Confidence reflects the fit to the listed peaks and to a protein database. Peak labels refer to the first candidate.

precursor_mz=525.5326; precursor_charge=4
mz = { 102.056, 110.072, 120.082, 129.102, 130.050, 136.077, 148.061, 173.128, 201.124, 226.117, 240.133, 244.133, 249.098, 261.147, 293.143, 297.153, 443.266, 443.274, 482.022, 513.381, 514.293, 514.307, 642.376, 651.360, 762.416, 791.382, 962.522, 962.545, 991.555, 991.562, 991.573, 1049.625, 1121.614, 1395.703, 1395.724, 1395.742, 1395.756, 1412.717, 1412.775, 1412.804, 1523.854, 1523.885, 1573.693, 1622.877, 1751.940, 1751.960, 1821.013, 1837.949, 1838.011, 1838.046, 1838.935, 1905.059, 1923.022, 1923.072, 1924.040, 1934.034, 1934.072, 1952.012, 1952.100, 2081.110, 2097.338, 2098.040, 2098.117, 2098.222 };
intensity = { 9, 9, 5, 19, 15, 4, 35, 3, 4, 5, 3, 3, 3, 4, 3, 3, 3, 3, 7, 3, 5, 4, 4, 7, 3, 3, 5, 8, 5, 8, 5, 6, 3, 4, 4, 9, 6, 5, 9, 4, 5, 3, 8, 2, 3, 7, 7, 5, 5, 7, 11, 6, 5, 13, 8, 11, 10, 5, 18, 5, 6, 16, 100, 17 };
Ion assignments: 102.056 [immonium E] | 110.072 [immonium H] | 120.082 [immonium F] | 130.050 [y1-H2O] | 148.061 [y1] | 261.147 [y2] | 297.153 [b3-H2O] | 443.266 [b4] | 514.293 [b5] | 651.360 [b17+++] | 762.416 [b13++] | 991.573 [b9] | 1121.614 [b10-NH3] | 1395.742 [b12] | 1523.854 [b13] | 1622.877 [b14] | 1751.940 [b15] | 1934.034 [b17-H2O]
Putative IDs:
1) ADKKAVIQHFQEKVESLE: 99%
Elemental formula: C93H151N25O30; Error: -2.2 ppm; Explained intensity: 26%; Bond coverage: 9 of 17; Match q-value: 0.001; Species: Homo sapiens; Precursor neutral mass: 2098.101 Da; Residues whose order the peaks leave open: A1-K4, V6-H9, F10-E12

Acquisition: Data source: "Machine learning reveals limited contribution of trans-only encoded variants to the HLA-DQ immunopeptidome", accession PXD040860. The sample is from Homo sapiens. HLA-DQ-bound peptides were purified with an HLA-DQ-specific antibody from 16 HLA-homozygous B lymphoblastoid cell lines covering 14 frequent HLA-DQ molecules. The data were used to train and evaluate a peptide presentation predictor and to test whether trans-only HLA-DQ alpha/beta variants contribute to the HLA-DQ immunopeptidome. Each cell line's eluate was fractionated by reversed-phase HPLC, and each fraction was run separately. Sample details: run type: fraction series; strain: IHW09072; material: HLA-homozygous B lymphoblastoid cells; medium: RPMI with 15% fetal bovine serum and sodium pyruvate; extract: HLA-DQ-bound peptides (SPVL3 antibody affinity eluate); fraction: RP-HPLC fraction 22. No protease was used to prepare these peptides. Note that the instrument was TripleTOF 5600.